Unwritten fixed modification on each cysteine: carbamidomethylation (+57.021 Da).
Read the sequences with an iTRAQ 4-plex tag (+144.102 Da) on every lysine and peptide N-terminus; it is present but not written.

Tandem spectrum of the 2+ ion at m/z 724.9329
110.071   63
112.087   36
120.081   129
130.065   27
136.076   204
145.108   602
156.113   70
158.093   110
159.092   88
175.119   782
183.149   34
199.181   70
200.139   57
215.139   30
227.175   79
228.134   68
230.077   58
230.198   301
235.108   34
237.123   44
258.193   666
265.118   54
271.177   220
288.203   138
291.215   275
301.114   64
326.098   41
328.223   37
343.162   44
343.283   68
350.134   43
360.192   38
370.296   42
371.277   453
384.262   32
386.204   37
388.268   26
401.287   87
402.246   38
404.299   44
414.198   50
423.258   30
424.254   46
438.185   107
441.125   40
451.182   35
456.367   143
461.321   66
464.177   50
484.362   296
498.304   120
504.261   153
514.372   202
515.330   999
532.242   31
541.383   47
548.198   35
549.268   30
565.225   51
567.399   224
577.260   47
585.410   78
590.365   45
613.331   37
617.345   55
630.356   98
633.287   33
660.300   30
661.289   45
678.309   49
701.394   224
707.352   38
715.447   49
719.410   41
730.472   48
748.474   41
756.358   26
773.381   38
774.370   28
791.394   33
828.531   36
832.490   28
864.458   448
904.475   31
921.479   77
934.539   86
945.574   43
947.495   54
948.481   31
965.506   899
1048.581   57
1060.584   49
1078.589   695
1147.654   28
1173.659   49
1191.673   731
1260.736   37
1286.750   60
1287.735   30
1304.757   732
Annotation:
175.119 → y1
288.203 → y2
401.287 → y3
515.330 → y4
630.356 → y5
701.394 → y6
864.458 → y7
965.506 → y8
1078.589 → y9
1191.673 → y10
258.193 → b1
371.277 → b2
484.362 → b3
585.410 → b4
748.474 → b5
934.539 → b7
1048.581 → b8
158.093 → y1-NH3
271.177 → y2-NH3
384.262 → y3-NH3
498.304 → y4-NH3
613.331 → y5-NH3
947.495 → y8-H2O
948.481 → y8-NH3
1060.584 → y9-H2O
1173.659 → y10-H2O
567.399 → b4-H2O
230.198 → a1
343.283 → a2
456.367 → a3
199.181 → internal-LL-CO
200.139 → internal-NI-CO
215.139 → internal-LT
227.175 → internal-LL
228.134 → internal-NI
230.077 → internal-DN
235.108 → internal-YA
237.123 → internal-TY-CO
265.118 → internal-TY
301.114 → internal-ADN
328.223 → internal-LLT
343.162 → internal-DNI
350.134 → internal-YAD
414.198 → internal-ADNI
451.182 → internal-TYAD
464.177 → internal-YADN
112.087 → immonium R-NH3
136.076 → immonium Y
145.108 → intact tag
Sequences that fit:
  LLLTYADNILR - confident
Mods: only the fixed ones
Chemical formula: C64[13C]3H113N16[15N]O18
Calculated monoisotopic mass: 1447.8520 Da
Mass error: -0.6 ppm
Explained intensity: 74%
Bond coverage: 10 of 10
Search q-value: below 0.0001
Protein match: Peptide-N(4)-(N-acetyl-beta-glucosaminyl)asparagine amidase (Ngly1, Q9JI78)
Position in protein: 34-44
Organism: Mus musculus
Measured neutral mass: 1447.851 Da
Order not fixed by the main ion series: none

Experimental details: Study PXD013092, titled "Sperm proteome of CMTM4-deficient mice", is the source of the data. Source organism: Mus musculus. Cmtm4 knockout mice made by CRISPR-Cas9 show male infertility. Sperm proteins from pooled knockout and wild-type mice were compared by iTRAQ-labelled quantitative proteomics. The protein sample was treated with trypsin for digestion. The measurements were made on Q Exactive.